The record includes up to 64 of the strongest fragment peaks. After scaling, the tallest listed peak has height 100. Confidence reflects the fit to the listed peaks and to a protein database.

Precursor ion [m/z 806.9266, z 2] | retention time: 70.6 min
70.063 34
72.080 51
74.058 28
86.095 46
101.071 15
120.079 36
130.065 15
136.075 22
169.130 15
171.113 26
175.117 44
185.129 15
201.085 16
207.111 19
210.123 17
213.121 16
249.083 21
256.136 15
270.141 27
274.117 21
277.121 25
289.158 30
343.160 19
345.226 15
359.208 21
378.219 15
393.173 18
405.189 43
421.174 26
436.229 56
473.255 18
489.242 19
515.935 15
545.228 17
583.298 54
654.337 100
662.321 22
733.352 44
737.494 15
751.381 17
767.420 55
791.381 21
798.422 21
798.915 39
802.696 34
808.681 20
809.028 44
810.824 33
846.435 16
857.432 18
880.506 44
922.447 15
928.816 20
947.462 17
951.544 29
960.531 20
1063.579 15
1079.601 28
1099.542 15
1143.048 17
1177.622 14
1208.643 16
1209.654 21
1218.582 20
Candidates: {"IGSFEQALIAFFNR": "99%"}
Modified residues: none; Molecular formula: C76H113N19O20; Mass error: -1.4 ppm; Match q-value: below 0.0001; Protein: ATP synthase subunit alpha (atpA, Q88BX2); Precursor neutral mass: 1611.839 Da; Order taken from the database: I1-G2, S3-F4
Fragment ions: 175.117 (y1 +R) | 289.158 (y2 +N) | 436.229 (y3 +F) | 583.298 (y4 +F) | 654.337 (y5 +A) | 767.420 (y6 +I) | 880.506 (y7 +L) | 951.544 (y8 +A) | 1079.601 (y9 +Q) | 1208.643 (y10 +E) | 171.113 (b2 +IG) | 662.321 (b6) | 733.352 (b7 +A) | 846.435 (b8 +L) | 1177.622 (b11 +IAF) | 798.422 (parent-NH3 2+) | 185.129 (internal AL) | 277.121 (internal FE) | 421.174 (internal GSFE) | 86.095 (L/I immonium) | 101.071 (Q immonium) | 120.079 (F immonium) | 1209.654 (y10 M+1)

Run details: This sample is of Pseudomonas putida KT2440 origin. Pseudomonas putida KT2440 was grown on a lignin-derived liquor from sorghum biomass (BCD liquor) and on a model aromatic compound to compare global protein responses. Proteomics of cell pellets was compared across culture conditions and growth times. Conditions of this sample: strain: KT2440; material: cell pellet; time: 10 hours. Proteins were cut into peptides with trypsin. Recorded on 6550 iFunnel Q-TOF LC/MS.